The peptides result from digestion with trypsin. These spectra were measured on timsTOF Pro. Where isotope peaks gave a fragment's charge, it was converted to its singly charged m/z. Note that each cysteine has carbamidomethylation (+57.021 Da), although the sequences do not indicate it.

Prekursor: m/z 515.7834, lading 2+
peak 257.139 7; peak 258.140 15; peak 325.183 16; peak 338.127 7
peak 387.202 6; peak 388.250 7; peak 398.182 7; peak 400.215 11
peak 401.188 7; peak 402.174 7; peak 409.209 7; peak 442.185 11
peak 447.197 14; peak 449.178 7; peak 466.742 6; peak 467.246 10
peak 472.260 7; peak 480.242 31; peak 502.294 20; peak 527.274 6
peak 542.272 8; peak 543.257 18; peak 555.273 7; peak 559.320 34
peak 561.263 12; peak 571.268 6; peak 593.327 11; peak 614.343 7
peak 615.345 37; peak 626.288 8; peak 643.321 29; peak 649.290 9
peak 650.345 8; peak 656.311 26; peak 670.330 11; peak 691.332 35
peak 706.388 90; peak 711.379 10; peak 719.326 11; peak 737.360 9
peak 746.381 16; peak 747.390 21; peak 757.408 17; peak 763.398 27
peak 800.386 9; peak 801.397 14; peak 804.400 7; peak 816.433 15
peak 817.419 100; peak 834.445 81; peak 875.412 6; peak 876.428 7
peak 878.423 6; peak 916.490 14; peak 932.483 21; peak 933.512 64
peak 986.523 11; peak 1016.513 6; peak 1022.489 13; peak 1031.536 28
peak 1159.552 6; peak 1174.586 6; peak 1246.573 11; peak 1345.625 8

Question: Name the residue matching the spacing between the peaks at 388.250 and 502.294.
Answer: Gap 114.044: asparagine (N), residue mass 114.043.

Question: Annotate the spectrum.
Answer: 258.14 = y2-NH3, 325.18 = b3, 388.25 = y3, 409.21 = y7-NH3²⁺, 447.20 = int QFGN, 472.26 = b4, 502.29 = y4, 559.32 = y5, 626.29 = b6-NH3, 643.32 = b6, 706.39 = y6, 817.42 = y7-NH3, 834.45 = y7, 916.49 = y8-NH3, 933.51 = y8

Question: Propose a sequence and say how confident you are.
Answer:
- PVQFGNLQK, confident, 99%

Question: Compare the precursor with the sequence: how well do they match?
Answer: Computed m/z 515.7876, giving -8.2 ppm error.

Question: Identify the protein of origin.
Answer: Mucin-2 (Muc5b, E9Q5I3), residues 232 to 240.